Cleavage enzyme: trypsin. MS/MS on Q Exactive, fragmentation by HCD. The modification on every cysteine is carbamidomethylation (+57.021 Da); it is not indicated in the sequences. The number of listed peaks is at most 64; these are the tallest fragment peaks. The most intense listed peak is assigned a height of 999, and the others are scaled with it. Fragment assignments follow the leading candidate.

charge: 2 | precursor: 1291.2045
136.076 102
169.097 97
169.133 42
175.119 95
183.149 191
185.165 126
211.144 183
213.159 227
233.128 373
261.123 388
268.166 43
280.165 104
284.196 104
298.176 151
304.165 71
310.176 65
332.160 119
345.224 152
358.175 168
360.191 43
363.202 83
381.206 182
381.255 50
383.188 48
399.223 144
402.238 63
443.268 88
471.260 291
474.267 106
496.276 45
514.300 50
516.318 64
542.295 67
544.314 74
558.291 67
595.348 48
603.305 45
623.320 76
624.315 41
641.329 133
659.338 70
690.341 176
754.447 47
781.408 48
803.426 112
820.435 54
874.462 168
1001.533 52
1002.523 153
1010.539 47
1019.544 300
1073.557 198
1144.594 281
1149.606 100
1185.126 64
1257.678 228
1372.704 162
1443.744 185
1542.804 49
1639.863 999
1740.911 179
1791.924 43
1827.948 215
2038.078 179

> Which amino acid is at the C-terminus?
Arginine, written R.

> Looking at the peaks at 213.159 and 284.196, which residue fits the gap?
The gap is 71.037, which matches alanine (A), residue mass 71.037.

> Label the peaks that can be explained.
175.119: y1 +R | 345.224: y3 +GI | 474.267: y4 +E | 603.305: y5 +E | 690.341: y6 +S | 803.426: y7 +L | 874.462: y8 +A | 1002.523: y9 +Q | 1073.557: y10 +A | 1144.594: y11 +A | 1257.678: y12 +I | 1372.704: y13 +D | 1443.744: y14 +A | 1542.804: y15 +V | 1639.863: y16 +P | 820.435: y16 2+ | 1740.911: y17 +T | 1827.948: y18 +S | 2038.078: y20 +PL | 1019.544: y20 2+ | 1149.606: y22 2+ +PY | 1185.126: y23 2+ +A | 213.159: b2 +VI | 284.196: b3 +A | 544.314: b5 +PY | 754.447: b7 +PL | 1010.539: y20-H2O 2+ | 185.165: a2 | 516.318: a5 | 169.097: internal AP | 183.149: internal PL-CO | 211.144: internal PL | 233.128: internal PY-CO | 261.123: internal PY | 268.166: internal PVA | 280.165: internal PLS-H2O | 298.176: internal PLS | 332.160: internal APY | 358.175: internal PYP | 399.223: internal PLST | 471.260: internal PYPL | 496.276: internal PLSTP | 558.291: internal PYPLS | 595.348: internal PLSTPV | 659.338: internal PYPLST | 136.076: imm. Y

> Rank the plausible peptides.
VIAPYPLSTPVADIAAQALSEEGIR
Estimated confidence: very strong
Competing matches: none

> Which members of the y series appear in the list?
y1, y3, y4, y5, y6, y7, y8, y9, y10, y11, y12, y13, y14, y15, y16, y17, y18, y20, y22 and y23.

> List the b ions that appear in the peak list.
b2, b3, b5 and b7.